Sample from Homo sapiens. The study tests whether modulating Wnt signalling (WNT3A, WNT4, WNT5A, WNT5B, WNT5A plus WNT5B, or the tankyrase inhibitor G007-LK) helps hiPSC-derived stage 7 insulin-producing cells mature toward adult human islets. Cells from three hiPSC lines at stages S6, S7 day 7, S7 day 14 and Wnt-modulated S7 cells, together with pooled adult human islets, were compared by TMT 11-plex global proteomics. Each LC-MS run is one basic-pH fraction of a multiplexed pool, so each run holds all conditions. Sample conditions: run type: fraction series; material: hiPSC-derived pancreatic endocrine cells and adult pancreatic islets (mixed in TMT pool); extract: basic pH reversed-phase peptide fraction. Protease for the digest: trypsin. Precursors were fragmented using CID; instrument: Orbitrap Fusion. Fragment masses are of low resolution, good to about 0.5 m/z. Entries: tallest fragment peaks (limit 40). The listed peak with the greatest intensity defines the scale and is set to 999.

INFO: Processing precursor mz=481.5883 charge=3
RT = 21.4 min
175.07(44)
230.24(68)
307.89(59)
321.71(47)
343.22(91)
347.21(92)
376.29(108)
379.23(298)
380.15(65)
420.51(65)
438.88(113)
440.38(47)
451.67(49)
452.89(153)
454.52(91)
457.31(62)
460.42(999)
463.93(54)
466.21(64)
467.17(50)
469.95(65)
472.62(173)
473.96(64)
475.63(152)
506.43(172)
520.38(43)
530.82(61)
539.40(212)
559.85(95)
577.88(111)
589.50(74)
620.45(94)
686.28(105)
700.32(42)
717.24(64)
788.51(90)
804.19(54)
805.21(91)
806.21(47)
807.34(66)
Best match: [+229.1629]-QM[+15.9949]HDFYK[+229.1629] (95%)
Modified residues: a TMT 6/10/11-plex tag on the N-terminus, oxidation on M2 and a TMT 6/10/11-plex tag on K7 | Elemental formula: C60[13C]8H101N13[15N]2O17S | Precursor error: +0.1 ppm | Matched intensity: 25% | From protein: Polycomb group RING finger protein 6 (PCGF6, Q9BYE7) | Location: 209-215 | Organism: Homo sapiens | Residues the ladder does not order: Q1-M2
Marked peaks:
321.71  b3^2
376.29  y1
379.23  b4^2
452.89  b5^2
469.95  y5^2
475.63  p-18^3
539.40  y2
686.28  y3